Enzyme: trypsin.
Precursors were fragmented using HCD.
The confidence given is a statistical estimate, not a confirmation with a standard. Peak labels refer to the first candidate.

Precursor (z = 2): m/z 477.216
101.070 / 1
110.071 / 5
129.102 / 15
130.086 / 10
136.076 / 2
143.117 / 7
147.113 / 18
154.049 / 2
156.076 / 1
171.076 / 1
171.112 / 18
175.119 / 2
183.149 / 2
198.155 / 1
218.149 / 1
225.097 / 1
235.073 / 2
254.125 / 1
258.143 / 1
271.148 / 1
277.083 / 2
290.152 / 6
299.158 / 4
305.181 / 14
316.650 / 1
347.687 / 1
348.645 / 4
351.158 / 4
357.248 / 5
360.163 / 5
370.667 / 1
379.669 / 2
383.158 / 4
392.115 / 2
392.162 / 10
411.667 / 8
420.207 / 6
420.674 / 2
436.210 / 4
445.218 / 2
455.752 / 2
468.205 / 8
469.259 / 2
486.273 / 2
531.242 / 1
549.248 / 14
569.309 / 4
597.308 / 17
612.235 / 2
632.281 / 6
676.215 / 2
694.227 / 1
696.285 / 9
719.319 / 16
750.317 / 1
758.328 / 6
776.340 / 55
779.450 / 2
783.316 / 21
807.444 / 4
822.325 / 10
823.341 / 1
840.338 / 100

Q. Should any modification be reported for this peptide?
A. Yes, as follows: oxidation on M4.

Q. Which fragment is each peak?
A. y1 +K at 147.11; y2 +A at 218.15; y3 +S at 305.18; y4 +D at 420.21; y5 +E at 549.25; y6 +M(+15.99) at 696.29; y6^2+ at 348.65; y7 +S at 783.32; y7^2+ at 392.16; y8 +G at 840.34; y8^2+ at 420.67; b2 +IG at 171.11; b3 +S at 258.14; y1-H2O at 129.10; y1-NH3 at 130.09; y5-H2O at 531.24; y6-CH4SO^2+ at 316.65; y7-CH4SO at 719.32; y7-CH4SO^2+ at 360.16; y7-H2O^2+ at 383.16; y8-CH4SO at 776.34; y8-H2O at 822.33; y8-H2O^2+ at 411.67; a2 at 143.12; parent-CH4SO^2+ at 445.22; parent-H2O^2+ at 468.21; int. SM(+15.99) at 235.07; int. M(+15.99)E at 277.08

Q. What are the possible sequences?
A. IGSM(+15.99)EDSAK - 0.99

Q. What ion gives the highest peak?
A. The ion y8 gives the peak at m/z 840.338; it corresponds to the last 8 residues (GSMEDSAK), charge 1+.

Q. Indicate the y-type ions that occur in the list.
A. y1, y2, y3, y4, y5, y6, y7 and y8.